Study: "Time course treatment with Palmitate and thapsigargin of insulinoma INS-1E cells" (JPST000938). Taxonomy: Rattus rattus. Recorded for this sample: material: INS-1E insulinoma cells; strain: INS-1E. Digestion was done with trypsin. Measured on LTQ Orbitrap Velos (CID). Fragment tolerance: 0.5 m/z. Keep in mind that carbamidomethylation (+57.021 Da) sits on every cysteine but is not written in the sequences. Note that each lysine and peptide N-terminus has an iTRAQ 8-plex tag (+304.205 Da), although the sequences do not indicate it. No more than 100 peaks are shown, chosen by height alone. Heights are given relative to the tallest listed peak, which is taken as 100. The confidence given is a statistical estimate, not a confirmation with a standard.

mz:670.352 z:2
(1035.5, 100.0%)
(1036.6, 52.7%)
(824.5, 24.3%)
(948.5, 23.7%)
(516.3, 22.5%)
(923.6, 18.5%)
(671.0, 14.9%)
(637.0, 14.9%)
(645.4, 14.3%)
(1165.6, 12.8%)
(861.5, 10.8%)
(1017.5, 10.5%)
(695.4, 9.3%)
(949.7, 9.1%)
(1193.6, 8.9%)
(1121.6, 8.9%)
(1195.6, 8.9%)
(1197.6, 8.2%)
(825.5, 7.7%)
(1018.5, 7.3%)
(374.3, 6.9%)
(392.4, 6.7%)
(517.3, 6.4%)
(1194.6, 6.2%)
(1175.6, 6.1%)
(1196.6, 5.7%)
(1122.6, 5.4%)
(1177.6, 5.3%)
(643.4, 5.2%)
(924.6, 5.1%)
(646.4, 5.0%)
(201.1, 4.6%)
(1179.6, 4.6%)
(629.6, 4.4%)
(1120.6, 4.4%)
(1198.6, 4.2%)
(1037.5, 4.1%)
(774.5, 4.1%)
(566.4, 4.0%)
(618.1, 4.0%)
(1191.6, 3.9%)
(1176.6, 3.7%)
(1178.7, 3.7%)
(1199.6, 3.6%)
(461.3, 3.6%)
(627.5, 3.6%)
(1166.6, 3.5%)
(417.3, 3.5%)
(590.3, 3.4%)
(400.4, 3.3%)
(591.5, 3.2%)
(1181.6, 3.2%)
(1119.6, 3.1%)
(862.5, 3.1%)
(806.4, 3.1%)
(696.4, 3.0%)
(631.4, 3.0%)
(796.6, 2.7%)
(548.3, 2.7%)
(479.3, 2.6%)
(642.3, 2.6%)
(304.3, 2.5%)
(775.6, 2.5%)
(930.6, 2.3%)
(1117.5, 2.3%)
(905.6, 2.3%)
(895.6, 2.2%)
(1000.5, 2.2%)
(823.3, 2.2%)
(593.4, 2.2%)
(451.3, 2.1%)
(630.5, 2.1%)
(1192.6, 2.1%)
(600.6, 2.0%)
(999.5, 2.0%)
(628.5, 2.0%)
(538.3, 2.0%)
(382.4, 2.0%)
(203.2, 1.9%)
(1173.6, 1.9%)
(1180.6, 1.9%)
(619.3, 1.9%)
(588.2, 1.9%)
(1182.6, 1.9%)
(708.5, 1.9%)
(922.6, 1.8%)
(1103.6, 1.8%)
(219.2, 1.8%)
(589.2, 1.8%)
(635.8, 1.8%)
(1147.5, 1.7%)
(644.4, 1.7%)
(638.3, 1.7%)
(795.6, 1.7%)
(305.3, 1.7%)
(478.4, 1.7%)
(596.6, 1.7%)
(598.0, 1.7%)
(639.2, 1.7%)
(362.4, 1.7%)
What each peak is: 304.3 (y2), 417.3 (y3), 516.3 (y4), 645.4 (y5), 774.5 (y6), 861.5 (y7), 948.5 (y8), 392.4 (b1), 479.3 (b2), 566.4 (b3), 695.4 (b4), 824.5 (b5), 923.6 (b6), 1165.6 (b8), 627.5 (y5-H2O), 930.6 (y8-H2O), 461.3 (b2-H2O), 548.3 (b3-H2O), 806.4 (b5-H2O), 905.6 (b6-H2O), 451.3 (a2), 517.3 (y4 M+1), 646.4 (y5 M+1), 696.4 (b4 M+1), 775.6 (y6 M+1), 825.5 (b5 M+1), 862.5 (y7 M+1), 924.6 (b6 M+1), 949.7 (y8 M+1), 1166.6 (b8 M+1)
Peptide: SSSEEVLER [almost certain, 99%]
Mods: only the fixed ones
Bond coverage: 8 of 8
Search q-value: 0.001
Protein: Sodium/hydrogen exchanger (Slc9a7, A0ABK0LXD6)
Position in protein: 695-703
Stretches of unproven order: none